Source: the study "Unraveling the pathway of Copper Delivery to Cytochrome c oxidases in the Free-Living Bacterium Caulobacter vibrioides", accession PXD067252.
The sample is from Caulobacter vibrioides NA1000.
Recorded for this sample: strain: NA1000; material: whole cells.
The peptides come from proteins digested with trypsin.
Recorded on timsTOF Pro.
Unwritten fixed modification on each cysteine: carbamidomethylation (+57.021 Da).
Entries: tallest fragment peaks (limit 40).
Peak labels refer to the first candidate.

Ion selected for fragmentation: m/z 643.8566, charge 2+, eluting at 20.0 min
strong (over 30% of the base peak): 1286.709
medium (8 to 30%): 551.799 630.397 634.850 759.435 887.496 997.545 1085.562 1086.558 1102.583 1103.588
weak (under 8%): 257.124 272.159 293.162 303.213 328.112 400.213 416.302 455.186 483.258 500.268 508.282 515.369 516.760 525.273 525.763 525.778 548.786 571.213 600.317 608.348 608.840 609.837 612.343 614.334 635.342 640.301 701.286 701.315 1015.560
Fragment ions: {"y2 +KR": 303.213, "y3 +I": 416.302, "y4 +V": 515.369, "y5 +D": 630.397, "y6 +E": 759.435, "y7 +Q": 887.496, "y8 +Q": 1015.560, "y8 2+": 508.282, "y9 +S": 1102.583, "y9 2+": 551.799, "y10 2+ +L": 608.348, "b3 +ALS": 272.159, "b4 +Q": 400.213, "y8-H2O": 997.545, "y9-NH3": 1085.562, "b6-NH3": 640.301, "parent-H2O 2+": 634.850, "parent-NH3 2+": 635.342, "parent": 1286.709, "internal QQ": 257.124, "y9-NH3 iso1": 1086.558, "y9 iso1": 1103.588}
Leading candidate: ALSQQEDVIKR [confident]
Elemental formula: C54H95N17O19; Calculated monoisotopic mass: 1285.6990 Da; Mass error: -0.3 ppm; Bonds covered: 9 of 10; From protein: ATP-dependent DNA helicase (CCNA_00694, A0A0H3C6D8); Residues: 347-357